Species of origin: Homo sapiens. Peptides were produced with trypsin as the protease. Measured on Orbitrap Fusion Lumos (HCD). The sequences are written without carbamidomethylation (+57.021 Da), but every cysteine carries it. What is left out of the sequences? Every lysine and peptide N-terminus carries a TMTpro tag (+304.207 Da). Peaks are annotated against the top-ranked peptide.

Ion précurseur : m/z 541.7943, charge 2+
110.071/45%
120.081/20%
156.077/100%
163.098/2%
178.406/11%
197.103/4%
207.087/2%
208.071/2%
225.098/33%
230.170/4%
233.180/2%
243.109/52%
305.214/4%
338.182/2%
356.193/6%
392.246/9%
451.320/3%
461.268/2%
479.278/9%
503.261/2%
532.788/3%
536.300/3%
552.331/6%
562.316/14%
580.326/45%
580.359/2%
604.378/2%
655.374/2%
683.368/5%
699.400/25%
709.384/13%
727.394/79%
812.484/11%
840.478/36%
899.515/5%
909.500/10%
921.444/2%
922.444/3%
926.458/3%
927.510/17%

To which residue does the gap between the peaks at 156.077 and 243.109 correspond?
With a residue mass of 87.032, serine (S) matches the gap of 87.032.

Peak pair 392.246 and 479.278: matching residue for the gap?
With a residue mass of 87.032, serine (S) matches the gap of 87.032.

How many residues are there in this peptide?
Residues: 7.

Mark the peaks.
y1 +H 156.077, y2 +S 243.109, y3 +L 356.193, y4 +F 503.261, b1 +S 392.246, b2 +S 479.278, b3 +T 580.326, b4 +F 727.394, b5 +L 840.478, b6 +S 927.510, y2-H2O 225.098, y3-H2O 338.182, b2-H2O 461.268, b3-H2O 562.316, b4-H2O 709.384, b6-H2O 909.500, a3 552.331, a4 699.400, a5 812.484, a6 899.515, p-H2O(2+) 532.788, Imm-H 110.071, Imm-F 120.081, tag ion 305.214

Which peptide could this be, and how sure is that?
SSTFLSH
Estimated confidence: confident

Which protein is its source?
Nucleoporin Nup43 (NUP43, Q8NFH3), residues 308 to 314.

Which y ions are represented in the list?
y1, y2, y3 and y4.